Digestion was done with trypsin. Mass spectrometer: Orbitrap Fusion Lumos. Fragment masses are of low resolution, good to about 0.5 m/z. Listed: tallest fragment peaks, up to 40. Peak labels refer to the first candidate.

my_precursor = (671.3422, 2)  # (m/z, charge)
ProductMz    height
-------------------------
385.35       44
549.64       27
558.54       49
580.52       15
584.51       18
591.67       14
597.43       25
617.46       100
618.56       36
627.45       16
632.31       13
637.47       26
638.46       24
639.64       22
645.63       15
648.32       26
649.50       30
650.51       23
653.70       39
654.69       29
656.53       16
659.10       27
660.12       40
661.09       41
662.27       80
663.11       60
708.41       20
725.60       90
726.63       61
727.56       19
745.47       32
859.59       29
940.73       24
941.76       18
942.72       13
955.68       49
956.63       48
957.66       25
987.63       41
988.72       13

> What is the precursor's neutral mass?
It is 1340.670 Da, since (m/z − 1.00728) × 2 gives that value.

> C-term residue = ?
That is arginine (R).

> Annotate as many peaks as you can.
617.46 [y5], 745.47 [y7], 859.59 [y8], 987.63 [y9], 558.54 [y10++], 597.43 [b5], 725.60 [b7], 580.52 [b5-NH3], 637.47 [b6-NH3], 662.27 [parent-H2O++], 618.56 [y5 isotope], 988.72 [y9 isotope]

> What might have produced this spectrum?
1) LLQQNGAPEESR (firm, 99%)

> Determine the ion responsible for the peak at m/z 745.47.
At m/z 745.47: y7, corresponding to the last 7 residues (GAPEESR), charge 1+.